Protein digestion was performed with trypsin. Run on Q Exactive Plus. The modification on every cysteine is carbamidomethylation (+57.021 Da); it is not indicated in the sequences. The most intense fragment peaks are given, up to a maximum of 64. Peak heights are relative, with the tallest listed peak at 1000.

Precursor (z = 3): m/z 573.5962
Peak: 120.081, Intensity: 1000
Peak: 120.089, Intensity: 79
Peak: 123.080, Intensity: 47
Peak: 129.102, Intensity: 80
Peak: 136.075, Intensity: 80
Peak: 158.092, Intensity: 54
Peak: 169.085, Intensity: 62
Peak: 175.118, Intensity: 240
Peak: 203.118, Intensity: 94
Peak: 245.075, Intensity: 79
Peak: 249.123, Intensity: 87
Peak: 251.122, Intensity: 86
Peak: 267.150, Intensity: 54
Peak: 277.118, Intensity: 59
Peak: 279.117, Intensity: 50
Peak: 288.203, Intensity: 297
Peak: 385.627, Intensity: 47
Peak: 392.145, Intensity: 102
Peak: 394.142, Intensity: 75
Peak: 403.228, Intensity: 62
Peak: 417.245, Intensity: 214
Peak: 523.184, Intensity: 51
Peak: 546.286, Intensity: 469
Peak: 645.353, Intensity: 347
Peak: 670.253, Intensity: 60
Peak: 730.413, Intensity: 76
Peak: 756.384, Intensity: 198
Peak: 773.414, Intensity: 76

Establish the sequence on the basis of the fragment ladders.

Converting the precursor at m/z 573.5962 (3+) to neutral mass gives 1717.767 Da.

In the y series, reading runs from the C-terminus and begins at water plus a proton (19.018):
y1 175.118: +156.100 = R
y2 288.203: +113.085 = L/I
y3 417.245: +129.042 = E
y4 546.286: +129.041 = E
y5 645.353: +99.067 = V
y6 773.414: +128.061 = Q
The gap from the last y ion to the whole peptide (MH+) is 945.36, which corresponds to a stretch that the mass alone does not identify

Series: b; read from: N-terminus; start: a proton (1.007):
b2 279.117: +278.110 = a gap that could be D + Y, or F + M
b3 394.142: +115.025 = D
b4 523.184: +129.042 = E
b5 670.253: +147.069 = F

b 670.253 plus y 773.414 differs from the neutral mass plus two protons by 276.11 = a gap that could be E + F

Partial sequence: <278.110>DEF<276.11>QVEELR. Mass does not tell L from I, so L stands for either.

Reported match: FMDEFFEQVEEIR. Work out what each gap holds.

278.110: FM, 278.109 by calculation
276.11: FE, 276.111 by calculation
Calculated mass 1717.766 Da; observed 1717.767 Da.

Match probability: 0.99
Interpreted peaks: 175.118 y1, 288.203 y2, 417.245 y3, 546.286 y4, 645.353 y5, 773.414 y6, 279.117 b2, 394.142 b3, 523.184 b4, 670.253 b5, 158.092 y1-NH3, 756.384 y6-NH3, 251.122 a2, 245.075 DE internal, 249.123 EF-CO internal, 277.118 EF internal, 392.145 DEF internal, 120.081 immonium F